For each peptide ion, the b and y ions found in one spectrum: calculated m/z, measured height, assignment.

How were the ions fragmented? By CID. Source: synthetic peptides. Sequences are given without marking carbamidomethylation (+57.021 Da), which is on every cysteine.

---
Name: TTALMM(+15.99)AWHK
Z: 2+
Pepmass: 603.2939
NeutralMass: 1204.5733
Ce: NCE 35
mass: [203.103, 274.140, 284.172, 387.224, 410.186, 466.728, 470.251, 502.246, 518.264, 530.241, 541.288, 552.770, 665.300, 688.324, 736.337, 819.364, 922.416, 932.448, 1003.485, 1059.475]
relInt: [6, 12, 11, 11, 5, 12, 30, 100, 5, 3, 22, 22, 3, 38, 5, 81, 8, 34, 42, 30]
ann: ["b2", "b3", "y2", "b4", "y6^2", "y7^2", "y3", "y8^2", "b5", "b9^2", "y4", "y9^2", "b6", "y5", "b7", "y6", "b8", "y7", "y8", "b9"]

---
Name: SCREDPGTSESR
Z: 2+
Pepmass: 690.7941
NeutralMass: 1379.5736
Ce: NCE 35
mass: [262.151, 404.171, 533.214, 567.263, 603.738, 636.295, 647.278, 648.241, 733.348, 848.374, 977.417, 1119.437]
relInt: [6, 1, 2, 1, 2, 5, 2, 100, 99, 2, 1, 8]
ann: ["y2", "b3", "b4", "y10^2", "b11^2", "y6", "y11^2", "b5", "y7", "y8", "y9", "b10"]

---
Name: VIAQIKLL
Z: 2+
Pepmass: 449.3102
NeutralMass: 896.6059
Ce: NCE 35
mass: [132.102, 213.160, 245.186, 284.197, 327.221, 343.234, 373.281, 383.763, 399.776, 412.255, 486.365, 525.340, 614.424, 653.434, 685.461, 766.519, 798.545]
relInt: [8, 34, 15, 6, 3, 8, 9, 86, 5, 6, 10, 13, 11, 17, 100, 62, 2]
ann: ["y1", "b2", "y2", "b3", "b6^2", "y6^2", "y3", "b7^2", "y7^2", "b4", "y4", "b5", "y5", "b6", "y6", "b7", "y7"]

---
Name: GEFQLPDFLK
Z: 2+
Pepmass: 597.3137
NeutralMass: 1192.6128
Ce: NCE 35
mass: [187.071, 260.197, 334.140, 407.265, 430.747, 462.198, 504.282, 522.292, 568.803, 575.282, 619.345, 672.335, 732.429, 787.362, 860.488, 934.430, 1007.556, 1047.515]
relInt: [2, 4, 9, 4, 1, 9, 54, 2, 1, 58, 100, 1, 39, 1, 15, 6, 5, 7]
ann: ["b2", "y2", "b3", "y3", "y7^2", "b4", "y8^2", "y4", "y9^2", "b5", "y5", "b6", "y6", "b7", "y7", "b8", "y8", "b9"]

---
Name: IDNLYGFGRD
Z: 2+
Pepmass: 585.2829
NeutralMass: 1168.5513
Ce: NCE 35
mass: [229.118, 290.146, 343.161, 347.167, 357.664, 456.245, 471.227, 494.236, 518.764, 528.741, 551.257, 619.309, 676.330, 714.321, 823.398, 827.405, 880.420, 941.448, 1036.521, 1056.474]
relInt: [5, 3, 21, 25, 2, 27, 12, 22, 55, 10, 82, 27, 4, 100, 7, 11, 1, 16, 2, 3]
ann: ["b2", "y2", "b3", "y3", "y6^2", "b4", "y8^2", "y4", "b9^2", "y9^2", "y5", "b5", "b6", "y6", "b7", "y7", "b8", "y8", "b9", "y9"]

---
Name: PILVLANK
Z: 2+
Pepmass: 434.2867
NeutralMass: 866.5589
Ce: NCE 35
mass: [211.144, 261.156, 324.228, 332.193, 385.760, 423.297, 445.277, 536.381, 544.345, 607.418, 657.429, 721.461, 770.513]
relInt: [27, 3, 13, 6, 6, 11, 11, 5, 25, 4, 100, 1, 8]
ann: ["b2", "y2", "b3", "y3", "y7^2", "b4", "y4", "b5", "y5", "b6", "y6", "b7", "y7"]

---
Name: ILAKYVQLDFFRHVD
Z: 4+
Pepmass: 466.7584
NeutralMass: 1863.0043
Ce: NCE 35
mass: [227.175, 408.753, 410.709, 522.808, 524.764, 544.640, 546.619, 584.314, 719.859]
relInt: [4, 2, 4, 2, 2, 2, 100, 46, 4]
ann: ["b2", "b7^2", "y6^2", "b9^2", "y8^2", "b13^3", "y13^3", "y14^3", "y11^2"]

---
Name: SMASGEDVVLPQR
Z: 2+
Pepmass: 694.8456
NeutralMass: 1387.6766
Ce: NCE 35
mass: [219.080, 303.178, 377.149, 400.230, 513.314, 550.291, 563.213, 585.809, 612.383, 678.240, 711.451, 777.308, 826.478, 876.377, 955.521, 989.461, 1012.542, 1099.574, 1170.611, 1214.572]
relInt: [1, 1, 2, 100, 74, 2, 3, 7, 27, 4, 5, 14, 9, 45, 4, 63, 6, 6, 3, 4]
ann: ["b2", "y2", "b4", "y3", "y4", "y10^2", "b6", "y11^2", "y5", "b7", "y6", "b8", "y7", "b9", "y8", "b10", "y9", "y10", "y11", "b12"]

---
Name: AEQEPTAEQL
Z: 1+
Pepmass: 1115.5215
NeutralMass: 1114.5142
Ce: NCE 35
mass: [389.203, 458.188, 656.289, 658.341, 727.326, 787.383, 856.368, 915.442, 984.427]
relInt: [1, 3, 9, 100, 34, 10, 59, 12, 50]
ann: ["y3", "b4", "b6", "y6", "b7", "y7", "b8", "y8", "b9"]

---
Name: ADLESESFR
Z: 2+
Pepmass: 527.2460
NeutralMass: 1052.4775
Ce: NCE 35
mass: [175.119, 187.071, 300.155, 322.187, 377.672, 409.219, 429.198, 434.214, 491.727, 516.230, 538.262, 625.294, 645.273, 732.305, 754.337, 867.421, 879.373, 982.448]
relInt: [6, 8, 16, 12, 2, 21, 33, 62, 16, 16, 24, 100, 20, 8, 45, 19, 3, 1]
ann: ["y1", "b2", "b3", "y2", "y6^2", "y3", "b4", "y7^2", "y8^2", "b5", "y4", "y5", "b6", "b7", "y6", "y7", "b8", "y8"]